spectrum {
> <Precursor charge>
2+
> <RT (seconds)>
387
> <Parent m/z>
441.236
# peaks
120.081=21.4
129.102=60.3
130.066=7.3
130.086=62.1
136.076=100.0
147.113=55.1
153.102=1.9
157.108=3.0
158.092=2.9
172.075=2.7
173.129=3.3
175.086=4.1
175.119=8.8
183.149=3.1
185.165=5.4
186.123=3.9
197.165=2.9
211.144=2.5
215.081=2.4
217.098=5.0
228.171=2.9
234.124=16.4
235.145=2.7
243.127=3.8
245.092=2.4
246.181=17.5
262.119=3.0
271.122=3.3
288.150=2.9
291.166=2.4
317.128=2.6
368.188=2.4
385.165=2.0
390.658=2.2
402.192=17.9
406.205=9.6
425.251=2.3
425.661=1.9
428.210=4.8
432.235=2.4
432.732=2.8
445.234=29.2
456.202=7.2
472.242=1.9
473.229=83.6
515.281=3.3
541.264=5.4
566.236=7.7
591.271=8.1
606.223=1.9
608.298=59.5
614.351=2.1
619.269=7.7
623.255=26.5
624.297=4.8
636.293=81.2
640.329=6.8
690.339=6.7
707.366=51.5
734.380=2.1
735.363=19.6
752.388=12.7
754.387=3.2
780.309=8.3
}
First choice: RMNAYVK (confidence 0.95)
Elemental formula: C38H64N12O10S | Cleavages seen: 5 of 6 | Measured neutral mass: 880.457 Da
Marked peaks: y1-H2O (129.102), y1-NH3 (130.086), immonium Y (136.076), y1 (147.113), y2-H2O (228.171), y2 (246.181), b2-NH3 (271.122), b2 (288.150), int MNA (317.128), b6++ (368.188), b3-NH3 (385.165), b3 (402.192), parent-H2O++ (432.235), a4 (445.234), b4-NH3 (456.202), b4 (473.229), a5 (608.298), b5-NH3 (619.269), b5 (636.293), a6 (707.366), b6 (735.363)

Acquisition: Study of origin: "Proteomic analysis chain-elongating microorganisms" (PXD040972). The proteins underwent trypsin digestion. These are HCD spectra acquired on Q Exactive.